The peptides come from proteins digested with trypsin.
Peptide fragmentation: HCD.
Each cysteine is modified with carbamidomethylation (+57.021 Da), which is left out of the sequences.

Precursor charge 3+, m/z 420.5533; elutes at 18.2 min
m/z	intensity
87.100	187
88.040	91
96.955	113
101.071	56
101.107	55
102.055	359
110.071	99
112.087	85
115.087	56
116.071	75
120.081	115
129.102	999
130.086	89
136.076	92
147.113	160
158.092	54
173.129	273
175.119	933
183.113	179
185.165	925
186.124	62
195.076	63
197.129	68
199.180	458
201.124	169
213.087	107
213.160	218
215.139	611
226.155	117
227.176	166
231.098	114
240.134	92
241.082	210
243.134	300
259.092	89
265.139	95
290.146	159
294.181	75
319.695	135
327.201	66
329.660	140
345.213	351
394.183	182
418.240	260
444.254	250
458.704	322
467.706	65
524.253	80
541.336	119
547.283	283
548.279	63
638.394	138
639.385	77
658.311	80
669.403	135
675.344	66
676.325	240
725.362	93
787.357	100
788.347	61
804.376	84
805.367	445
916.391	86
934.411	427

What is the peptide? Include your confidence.
#1 VLLEEQ[Deamidated]EKDR: 98%

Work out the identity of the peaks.
y1 175.119; y2 290.146; y3 418.240; y4 547.283; y5 676.325; y6 805.367; y7 934.411; y7^2 467.706; y8^2 524.253; b2 213.160; y1-NH3 158.092; y4-H2O^2 265.139; y5-H2O 658.311; y5-H2O^2 329.660; y6-H2O 787.357; y6-NH3 788.347; y6-H2O^2 394.183; y7-H2O 916.391; y7-H2O^2 458.704; a2 185.165; internal LL-CO 199.180; internal LE-CO 215.139; internal LL 227.176; internal EE-CO 231.098; internal EE-H2O 241.082; internal LE 243.134; internal EE 259.092; Imm-D 88.040; Imm-K 101.107; Imm-E 102.055; Imm-R-NH3 112.087

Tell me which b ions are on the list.
b2.

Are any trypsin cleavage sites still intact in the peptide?
1; cleavage was missed after K8.